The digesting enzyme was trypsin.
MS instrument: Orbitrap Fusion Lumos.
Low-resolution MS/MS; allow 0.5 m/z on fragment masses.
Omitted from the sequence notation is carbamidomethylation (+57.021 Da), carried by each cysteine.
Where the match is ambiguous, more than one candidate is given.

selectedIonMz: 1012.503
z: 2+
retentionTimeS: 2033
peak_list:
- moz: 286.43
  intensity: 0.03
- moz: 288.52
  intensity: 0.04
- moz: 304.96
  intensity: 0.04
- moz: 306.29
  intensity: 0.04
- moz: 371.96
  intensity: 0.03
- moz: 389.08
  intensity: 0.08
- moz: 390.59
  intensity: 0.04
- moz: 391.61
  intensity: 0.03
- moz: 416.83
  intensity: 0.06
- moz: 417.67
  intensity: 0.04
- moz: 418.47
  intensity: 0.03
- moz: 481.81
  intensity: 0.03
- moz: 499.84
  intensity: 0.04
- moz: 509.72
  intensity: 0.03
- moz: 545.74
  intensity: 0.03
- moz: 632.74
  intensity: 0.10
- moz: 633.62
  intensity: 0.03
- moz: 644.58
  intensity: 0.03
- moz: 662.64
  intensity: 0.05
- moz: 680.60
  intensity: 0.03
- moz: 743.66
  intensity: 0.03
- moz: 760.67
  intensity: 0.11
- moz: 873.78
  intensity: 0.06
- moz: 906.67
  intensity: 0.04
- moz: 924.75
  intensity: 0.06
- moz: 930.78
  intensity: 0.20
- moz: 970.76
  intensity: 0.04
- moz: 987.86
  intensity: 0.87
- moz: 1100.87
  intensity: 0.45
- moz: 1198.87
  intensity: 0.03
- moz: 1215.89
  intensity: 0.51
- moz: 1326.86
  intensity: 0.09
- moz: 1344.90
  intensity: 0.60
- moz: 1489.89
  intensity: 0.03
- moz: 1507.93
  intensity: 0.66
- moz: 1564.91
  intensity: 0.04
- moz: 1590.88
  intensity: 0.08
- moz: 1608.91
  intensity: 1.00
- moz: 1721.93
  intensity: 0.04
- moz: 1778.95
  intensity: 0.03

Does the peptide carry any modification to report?
No, none to report.

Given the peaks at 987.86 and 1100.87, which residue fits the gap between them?
A difference of 113.01 is observed; it matches leucine or isoleucine (L/I), residue mass 113.08.

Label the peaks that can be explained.
| m/z | ion |
|---|---|
| 545.74 | y4 |
| 632.74 | y5 |
| 760.67 | y6 |
| 873.78 | y7 |
| 930.78 | y8 |
| 987.86 | y9 |
| 1100.87 | y10 |
| 1215.89 | y11 |
| 1344.90 | y12 |
| 1507.93 | y13 |
| 1778.95 | y16 |
| 680.60 | b7 |
| 743.66 | y6-NH3 |
| 970.76 | y9-NH3 |
| 1198.87 | y11-NH3 |
| 1326.86 | y12-H2O |
| 1489.89 | y13-H2O |
| 662.64 | b7-H2O |
| 906.67 | b9-H2O |
| 1590.88 | b16-H2O |
| 1608.91 | y14 or b16 |
| 633.62 | y5+i |

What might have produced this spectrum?
TGSGITYEDIGGLQSEIQR 99%

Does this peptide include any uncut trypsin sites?
No, none.